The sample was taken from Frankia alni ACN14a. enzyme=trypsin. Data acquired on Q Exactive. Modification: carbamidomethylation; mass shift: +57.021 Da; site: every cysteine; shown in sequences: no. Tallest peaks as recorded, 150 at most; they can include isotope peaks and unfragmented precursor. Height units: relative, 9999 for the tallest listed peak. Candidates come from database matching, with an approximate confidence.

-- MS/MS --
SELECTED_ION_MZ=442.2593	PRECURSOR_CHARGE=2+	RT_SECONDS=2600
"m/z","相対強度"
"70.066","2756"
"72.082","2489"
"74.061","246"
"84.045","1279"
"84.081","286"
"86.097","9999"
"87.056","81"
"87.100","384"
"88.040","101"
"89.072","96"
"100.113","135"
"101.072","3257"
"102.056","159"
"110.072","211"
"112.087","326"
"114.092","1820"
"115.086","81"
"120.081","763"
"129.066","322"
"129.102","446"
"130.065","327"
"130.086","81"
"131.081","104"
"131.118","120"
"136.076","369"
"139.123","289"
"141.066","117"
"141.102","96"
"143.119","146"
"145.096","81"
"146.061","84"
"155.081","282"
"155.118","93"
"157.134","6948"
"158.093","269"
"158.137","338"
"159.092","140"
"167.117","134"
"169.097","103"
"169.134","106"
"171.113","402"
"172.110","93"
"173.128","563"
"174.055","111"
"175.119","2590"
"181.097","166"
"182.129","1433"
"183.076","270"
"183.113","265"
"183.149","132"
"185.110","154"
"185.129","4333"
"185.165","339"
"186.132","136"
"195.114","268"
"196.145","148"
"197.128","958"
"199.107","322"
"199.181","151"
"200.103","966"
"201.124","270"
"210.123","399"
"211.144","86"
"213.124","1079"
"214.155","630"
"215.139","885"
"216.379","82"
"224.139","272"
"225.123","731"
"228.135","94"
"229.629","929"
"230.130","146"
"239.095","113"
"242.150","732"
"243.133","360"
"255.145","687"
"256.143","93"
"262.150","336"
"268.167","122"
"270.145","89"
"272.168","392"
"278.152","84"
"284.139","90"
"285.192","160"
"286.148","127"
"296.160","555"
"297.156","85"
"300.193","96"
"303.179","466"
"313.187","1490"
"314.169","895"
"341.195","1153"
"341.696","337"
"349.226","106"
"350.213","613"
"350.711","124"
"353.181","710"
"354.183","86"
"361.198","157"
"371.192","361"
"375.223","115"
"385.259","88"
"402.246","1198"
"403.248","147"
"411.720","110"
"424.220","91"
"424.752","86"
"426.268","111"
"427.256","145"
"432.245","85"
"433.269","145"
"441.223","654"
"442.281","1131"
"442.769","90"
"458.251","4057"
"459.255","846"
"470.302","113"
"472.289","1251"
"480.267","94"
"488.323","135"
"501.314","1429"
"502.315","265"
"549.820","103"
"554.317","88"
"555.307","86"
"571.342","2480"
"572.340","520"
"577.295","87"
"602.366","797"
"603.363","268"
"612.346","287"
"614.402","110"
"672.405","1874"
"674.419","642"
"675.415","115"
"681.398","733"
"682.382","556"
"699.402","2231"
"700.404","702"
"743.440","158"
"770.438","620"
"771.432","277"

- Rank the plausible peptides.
  LAQLPWR - high

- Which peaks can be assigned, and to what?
  70.066 immonium P
84.045 immonium Q-NH3
86.097 immonium L/I
87.100 immonium L/I 13C
101.072 immonium Q
112.087 immonium R-NH3
157.134 a2
158.093 y1-NH3
158.137 a2 13C
159.092 immonium W
167.117 b2-H2O
172.110 internal-AQ-CO
175.119 y1
183.149 internal-LP-CO
185.129 b2
186.132 b2 13C
200.103 internal-AQ
211.144 internal-LP
214.155 internal-QL-CO
242.150 internal-QL
256.143 internal-PW-CO
284.139 internal-PW
285.192 a3
296.160 b3-NH3
313.187 b3
361.198 y2
426.268 b4
458.251 y3
459.255 y3 13C
571.342 y4
572.340 y4 13C
699.402 y5
700.404 y5 13C
770.438 y6
Probably mixed in: ALELQAPTVVQR (3+), giving y2 303.179, b3 314.169, y3 402.246, b4 427.256, y4 501.314, y5 602.366